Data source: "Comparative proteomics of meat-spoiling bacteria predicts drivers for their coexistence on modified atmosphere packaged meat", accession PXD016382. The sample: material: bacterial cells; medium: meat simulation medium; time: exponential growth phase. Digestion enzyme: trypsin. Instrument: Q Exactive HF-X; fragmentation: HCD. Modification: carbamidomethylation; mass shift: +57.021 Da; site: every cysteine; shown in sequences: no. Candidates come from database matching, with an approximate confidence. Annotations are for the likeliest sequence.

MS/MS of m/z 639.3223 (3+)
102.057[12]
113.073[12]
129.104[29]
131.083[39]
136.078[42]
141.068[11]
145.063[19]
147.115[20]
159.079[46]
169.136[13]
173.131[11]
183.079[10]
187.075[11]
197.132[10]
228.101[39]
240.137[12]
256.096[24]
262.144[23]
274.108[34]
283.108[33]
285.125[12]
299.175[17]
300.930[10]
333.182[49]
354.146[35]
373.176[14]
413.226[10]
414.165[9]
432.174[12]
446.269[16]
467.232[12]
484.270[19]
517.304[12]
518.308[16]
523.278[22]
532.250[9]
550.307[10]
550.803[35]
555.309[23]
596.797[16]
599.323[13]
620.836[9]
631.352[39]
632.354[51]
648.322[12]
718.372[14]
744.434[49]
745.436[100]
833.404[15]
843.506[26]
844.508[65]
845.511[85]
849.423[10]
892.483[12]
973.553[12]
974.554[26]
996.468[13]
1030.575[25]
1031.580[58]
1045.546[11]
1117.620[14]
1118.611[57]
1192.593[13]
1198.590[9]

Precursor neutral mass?
1914.945 Da [(m/z − 1.00728) × 3].

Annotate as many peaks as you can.
y4 484.27
y5 +A 555.31
y6 +Y 718.37
y7 +D 833.40
y8 +Y 996.47
y10 +PV 1192.59
y10++ 596.80
b3 +[Gln->pyro-Glu]-QGN 283.11
b4 +A 354.15
b5 +I 467.23
b11 1198.59
a2 141.07
imm. E 102.06
imm. Y 136.08

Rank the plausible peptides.
[Gln->pyro-Glu]-QGNAIEKPVYDYAAHTR, confident
Probably co-isolated: ASSGEVINAIADK/2 at m/z 637.84, with y1 147.12, b2 159.08, y2 262.14, y3 333.18, y4 446.27, y5 517.30, y6 631.35, y7 744.43, y8 843.51